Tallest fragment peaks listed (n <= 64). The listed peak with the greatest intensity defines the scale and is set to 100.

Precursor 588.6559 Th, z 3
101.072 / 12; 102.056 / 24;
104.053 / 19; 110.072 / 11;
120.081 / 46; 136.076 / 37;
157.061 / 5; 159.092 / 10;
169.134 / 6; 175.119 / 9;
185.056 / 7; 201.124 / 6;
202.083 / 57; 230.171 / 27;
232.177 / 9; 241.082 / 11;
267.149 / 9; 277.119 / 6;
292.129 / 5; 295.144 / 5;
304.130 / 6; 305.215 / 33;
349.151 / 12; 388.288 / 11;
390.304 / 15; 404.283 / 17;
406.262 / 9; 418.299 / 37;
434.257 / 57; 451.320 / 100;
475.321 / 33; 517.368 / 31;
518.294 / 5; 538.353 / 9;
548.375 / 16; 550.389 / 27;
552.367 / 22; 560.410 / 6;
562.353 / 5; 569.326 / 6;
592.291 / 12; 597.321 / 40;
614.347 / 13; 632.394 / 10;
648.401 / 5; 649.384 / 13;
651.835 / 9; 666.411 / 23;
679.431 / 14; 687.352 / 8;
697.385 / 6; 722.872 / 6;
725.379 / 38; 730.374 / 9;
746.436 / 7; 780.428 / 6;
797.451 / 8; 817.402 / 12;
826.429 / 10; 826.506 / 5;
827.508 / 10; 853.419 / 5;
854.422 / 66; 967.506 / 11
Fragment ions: imm. Q = 101.072 | imm. E = 102.056 | imm. M = 104.053 | imm. Y = 136.076 | int. YQ = 292.129 | whole tag = 305.215 | a1 = 406.262 | b1 = 434.257 | y1 = 451.320 | y2 = 552.367 | a2 = 569.326 | b2 = 597.321 | y3-H2O = 648.401 | y3-NH3 = 649.384 | y3 = 666.411 | a3 = 697.385 | b3 = 725.379 | y4-NH3 = 780.428 | y4 = 797.451 | a4 = 826.429 | b4 = 854.422 | b5 = 967.506
Sequence: [+304.2071]-EYQELMNTK[+304.2071]
Certainty: firm
Modifications: a TMTpro tag on the N-terminus and a TMTpro tag on K9 | Elemental formula: C65[13C]14H128N14[15N]4O24S | Monoisotopic mass: 1762.9421 Da | Error: +2.2 ppm | Intensity explained: 49% | Backbone bonds with an ion: 8 of 8 | Source protein: Keratin, type II cytoskeletal 5 (KRT5, P13647) | Species: Homo sapiens

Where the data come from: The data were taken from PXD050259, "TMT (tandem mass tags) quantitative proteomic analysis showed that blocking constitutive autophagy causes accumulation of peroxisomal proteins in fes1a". Organism: Arabidopsis thaliana. Sample details: material: seedlings; medium: MS solid medium. Digestion protease: trypsin. The measurements used Q Exactive HF as the mass spectrometer and HCD for fragmentation.